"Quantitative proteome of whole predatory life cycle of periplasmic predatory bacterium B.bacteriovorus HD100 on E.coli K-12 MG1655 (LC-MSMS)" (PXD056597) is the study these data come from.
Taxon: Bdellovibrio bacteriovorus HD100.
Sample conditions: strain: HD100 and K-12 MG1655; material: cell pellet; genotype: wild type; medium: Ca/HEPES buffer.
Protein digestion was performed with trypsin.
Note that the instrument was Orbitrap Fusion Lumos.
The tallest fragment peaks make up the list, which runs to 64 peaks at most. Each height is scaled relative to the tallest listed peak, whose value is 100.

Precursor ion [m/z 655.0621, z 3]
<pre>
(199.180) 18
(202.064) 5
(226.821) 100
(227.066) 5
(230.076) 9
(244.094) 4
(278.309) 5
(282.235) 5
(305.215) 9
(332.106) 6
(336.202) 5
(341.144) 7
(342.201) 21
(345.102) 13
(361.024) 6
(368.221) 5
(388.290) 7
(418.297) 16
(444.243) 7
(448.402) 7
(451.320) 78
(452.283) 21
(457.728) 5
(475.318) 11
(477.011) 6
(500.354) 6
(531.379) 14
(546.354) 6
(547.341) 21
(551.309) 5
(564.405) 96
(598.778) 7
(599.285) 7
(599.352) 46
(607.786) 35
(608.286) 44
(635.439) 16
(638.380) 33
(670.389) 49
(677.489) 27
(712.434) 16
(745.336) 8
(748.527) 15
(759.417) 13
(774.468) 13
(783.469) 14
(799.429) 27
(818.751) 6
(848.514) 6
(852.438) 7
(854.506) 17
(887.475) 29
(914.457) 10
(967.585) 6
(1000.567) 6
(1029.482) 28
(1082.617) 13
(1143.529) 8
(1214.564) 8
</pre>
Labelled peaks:
451.320 → y1 +K[TMTpro]
564.405 → y2 +L
635.439 → y3 +A
748.527 → y4 +L
418.297 → b1 +[TMTpro]-L
547.341 → b2 +E
759.417 → b4 +PD
887.475 → b5 +Q
1000.567 → b6 +I
341.144 → int. PDQ
305.215 → cleaved tag
Putative IDs:
1. [TMTpro]-LEPDQITNLALK[TMTpro]: 0.99
Chemical formula: C76[13C]14H153N17[15N]4O26; Theoretical neutral mass: 1962.1647 Da; Share of listed intensity explained: 29%; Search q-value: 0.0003; Organism: Bdellovibrio bacteriovorus; Order taken from the database: P3-D4, T7-N8